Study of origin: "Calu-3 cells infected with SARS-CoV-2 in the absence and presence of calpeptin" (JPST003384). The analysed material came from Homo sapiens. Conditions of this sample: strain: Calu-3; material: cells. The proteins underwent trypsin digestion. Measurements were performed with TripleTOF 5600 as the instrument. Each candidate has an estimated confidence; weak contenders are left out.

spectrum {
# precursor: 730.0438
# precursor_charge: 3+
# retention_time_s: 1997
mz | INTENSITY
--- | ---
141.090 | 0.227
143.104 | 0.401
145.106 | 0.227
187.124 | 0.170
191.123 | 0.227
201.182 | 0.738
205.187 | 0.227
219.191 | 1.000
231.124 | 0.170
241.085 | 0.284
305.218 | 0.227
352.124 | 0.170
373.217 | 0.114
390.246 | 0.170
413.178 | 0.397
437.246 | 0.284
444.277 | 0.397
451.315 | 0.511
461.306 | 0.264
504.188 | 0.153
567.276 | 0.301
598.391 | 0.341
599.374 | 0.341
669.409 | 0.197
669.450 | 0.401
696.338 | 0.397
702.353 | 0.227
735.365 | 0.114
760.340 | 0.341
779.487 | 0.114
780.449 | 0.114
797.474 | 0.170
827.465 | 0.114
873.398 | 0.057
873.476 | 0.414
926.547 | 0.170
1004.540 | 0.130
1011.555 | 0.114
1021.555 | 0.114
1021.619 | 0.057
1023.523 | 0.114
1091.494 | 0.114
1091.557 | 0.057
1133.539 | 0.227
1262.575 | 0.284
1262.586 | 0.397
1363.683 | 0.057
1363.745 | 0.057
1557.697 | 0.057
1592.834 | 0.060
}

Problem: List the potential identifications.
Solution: [iTRAQ8plex]-RPAEDMEEEQAFK[iTRAQ8plex]
Conf.: 99%

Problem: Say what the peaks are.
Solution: {"437.246": "b5²⁺", "451.315": "y1", "461.306": "b1", "567.276": "b7²⁺", "598.391": "y2", "669.409": "y3", "760.340": "b10²⁺", "780.449": "y4-NH3", "797.474": "y4", "873.476": "b5", "1133.539": "b7", "1262.586": "b8"}

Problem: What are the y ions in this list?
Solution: y1, y2, y3 and y4.